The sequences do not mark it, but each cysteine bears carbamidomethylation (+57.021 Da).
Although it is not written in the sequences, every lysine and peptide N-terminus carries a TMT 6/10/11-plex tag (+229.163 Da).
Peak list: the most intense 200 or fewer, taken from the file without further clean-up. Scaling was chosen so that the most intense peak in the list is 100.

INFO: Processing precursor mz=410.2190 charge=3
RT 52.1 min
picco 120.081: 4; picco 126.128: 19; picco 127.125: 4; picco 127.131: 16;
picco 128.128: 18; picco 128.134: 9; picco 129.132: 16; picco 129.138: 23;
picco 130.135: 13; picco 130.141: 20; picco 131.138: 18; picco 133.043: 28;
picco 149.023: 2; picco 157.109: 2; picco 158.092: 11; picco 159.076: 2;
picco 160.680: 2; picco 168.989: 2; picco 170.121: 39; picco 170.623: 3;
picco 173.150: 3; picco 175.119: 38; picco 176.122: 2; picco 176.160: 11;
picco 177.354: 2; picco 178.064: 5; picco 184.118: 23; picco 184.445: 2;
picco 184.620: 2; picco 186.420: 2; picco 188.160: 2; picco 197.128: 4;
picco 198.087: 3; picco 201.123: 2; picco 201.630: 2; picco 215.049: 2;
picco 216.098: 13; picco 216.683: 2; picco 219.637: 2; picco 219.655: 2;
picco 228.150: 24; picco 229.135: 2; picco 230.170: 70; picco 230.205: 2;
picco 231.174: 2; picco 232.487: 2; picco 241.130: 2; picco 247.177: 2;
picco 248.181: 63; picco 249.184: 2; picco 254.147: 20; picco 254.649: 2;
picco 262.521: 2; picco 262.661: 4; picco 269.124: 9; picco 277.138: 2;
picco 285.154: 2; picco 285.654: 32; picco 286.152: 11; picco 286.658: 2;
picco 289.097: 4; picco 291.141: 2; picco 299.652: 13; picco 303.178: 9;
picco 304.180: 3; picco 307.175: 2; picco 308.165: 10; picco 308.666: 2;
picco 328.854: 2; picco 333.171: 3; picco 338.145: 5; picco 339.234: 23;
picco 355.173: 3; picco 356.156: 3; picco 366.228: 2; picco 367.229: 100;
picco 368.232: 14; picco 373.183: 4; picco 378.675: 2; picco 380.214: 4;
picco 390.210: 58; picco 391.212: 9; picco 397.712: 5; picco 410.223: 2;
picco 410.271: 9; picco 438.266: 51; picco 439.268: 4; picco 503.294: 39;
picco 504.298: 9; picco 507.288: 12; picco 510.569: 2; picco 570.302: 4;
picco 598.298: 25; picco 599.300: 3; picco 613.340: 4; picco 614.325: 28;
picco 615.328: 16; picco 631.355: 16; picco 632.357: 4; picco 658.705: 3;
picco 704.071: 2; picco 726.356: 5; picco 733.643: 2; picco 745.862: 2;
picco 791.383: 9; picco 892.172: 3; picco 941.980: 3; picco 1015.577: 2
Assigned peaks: [(175.119, "y1"), (303.178, "y2"), (390.210, "y3"), (503.294, "y4"), (631.355, "y5"), (791.383, "y6"), (367.229, "b1"), (184.118, "b1(2+)"), (438.266, "b2"), (219.637, "b2(2+)"), (598.298, "b3"), (299.652, "b3(2+)"), (726.356, "b4"), (157.109, "y1-H2O"), (158.092, "y1-NH3"), (286.152, "y2-NH3"), (373.183, "y3-NH3"), (613.340, "y5-H2O"), (614.325, "y5-NH3"), (307.175, "y5-H2O(2+)"), (339.234, "a1"), (570.302, "a3"), (198.087, "SQ-H2O internal"), (201.123, "LS internal"), (216.098, "SQ internal"), (289.097, "CQ internal"), (133.043, "immonium C(cam)"), (230.170, "tag ion"), (126.128, "reporter"), (127.125, "reporter"), (127.131, "reporter"), (128.128, "reporter"), (128.134, "reporter"), (129.132, "reporter"), (129.138, "reporter"), (130.135, "reporter"), (130.141, "reporter"), (131.138, "reporter"), (176.122, "y1 iso1"), (184.620, "b1(2+) iso1"), (231.174, "tag ion iso1"), (304.180, "y2 iso1"), (368.232, "b1 iso1"), (391.212, "y3 iso1"), (439.268, "b2 iso1"), (504.298, "y4 iso1"), (599.300, "b3 iso1"), (615.328, "y5-NH3 iso1"), (632.357, "y5 iso1")]
Match: HACQLSQR
P(correct): 99%
Mods: only the fixed ones | Chemical formula: C47[13C]4H86N17[15N]O15S | Calculated mass: 1227.6345 Da | Error: +0.5 ppm | Share of listed intensity explained: 70% | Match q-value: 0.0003 | From protein: Pyridoxal-dependent decarboxylase domain-containing protein 1 (PDXDC1, Q6P996) | Residues: 359-366 | Order taken from the database: none

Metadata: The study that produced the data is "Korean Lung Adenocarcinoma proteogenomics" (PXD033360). organism=Homo sapiens. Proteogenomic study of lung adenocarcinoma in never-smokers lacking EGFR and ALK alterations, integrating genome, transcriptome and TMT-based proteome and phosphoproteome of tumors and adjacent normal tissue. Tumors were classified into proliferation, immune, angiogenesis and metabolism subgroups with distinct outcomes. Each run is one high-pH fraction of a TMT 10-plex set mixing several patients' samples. The sample: material: lung tissue; clinical group: never-smoker lung adenocarcinoma without EGFR or ALK alteration; extract: tryptic peptides, high-pH reversed-phase fraction, global proteome; fraction: 5. Cleaved with trypsin. Measured on Q Exactive (HCD).